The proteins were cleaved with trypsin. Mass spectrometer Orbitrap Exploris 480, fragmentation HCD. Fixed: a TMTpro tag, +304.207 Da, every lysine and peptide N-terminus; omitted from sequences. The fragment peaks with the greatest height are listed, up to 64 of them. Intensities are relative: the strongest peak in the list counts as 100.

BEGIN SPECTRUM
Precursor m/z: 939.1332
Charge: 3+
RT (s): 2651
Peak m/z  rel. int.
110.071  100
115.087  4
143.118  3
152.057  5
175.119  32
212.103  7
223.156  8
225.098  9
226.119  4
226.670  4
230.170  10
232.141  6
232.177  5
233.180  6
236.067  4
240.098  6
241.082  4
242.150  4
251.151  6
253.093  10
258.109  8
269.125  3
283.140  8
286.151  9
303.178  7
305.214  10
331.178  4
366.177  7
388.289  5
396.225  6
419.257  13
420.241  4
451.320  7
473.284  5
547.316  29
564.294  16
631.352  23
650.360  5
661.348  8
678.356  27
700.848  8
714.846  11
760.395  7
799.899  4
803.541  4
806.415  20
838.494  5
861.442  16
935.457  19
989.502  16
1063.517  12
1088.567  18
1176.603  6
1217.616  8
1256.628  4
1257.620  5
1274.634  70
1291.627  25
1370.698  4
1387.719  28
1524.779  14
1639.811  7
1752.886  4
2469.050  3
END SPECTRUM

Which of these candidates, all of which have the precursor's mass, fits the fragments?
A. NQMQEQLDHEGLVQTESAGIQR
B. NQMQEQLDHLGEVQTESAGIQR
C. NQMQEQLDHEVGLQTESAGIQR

B. Number of matched b and y ions: 21 for A, 24 for B and 20 for C.

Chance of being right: 99%
Ions assigned:
110.071 → immonium H
1274.634 → y12
175.119 → y1
547.316 → b2
1387.719 → y13
678.356 → b3
1291.627 → b8
631.352 → y6
806.415 → b4
935.457 → b5
1088.567 → y10
861.442 → y8
989.502 → y9
1524.779 → y14
419.257 → b1
1063.517 → b6
714.846 → b9++
253.093 → internal-DH
305.214 → cleaved tag
225.098 → internal-DH-CO
286.151 → y2-NH3
1217.616 → y11
223.156 → internal-HL-CO
258.109 → internal-QE
366.177 → internal-LDH
760.395 → y7
303.178 → y2
1639.811 → y15
240.098 → internal-QE-H2O
1176.603 → b7
251.151 → internal-HL
650.360 → a3
473.284 → y4
799.899 → b11++
1256.628 → y12-H2O
1370.698 → y13-NH3
242.150 → internal-QL
1752.886 → y16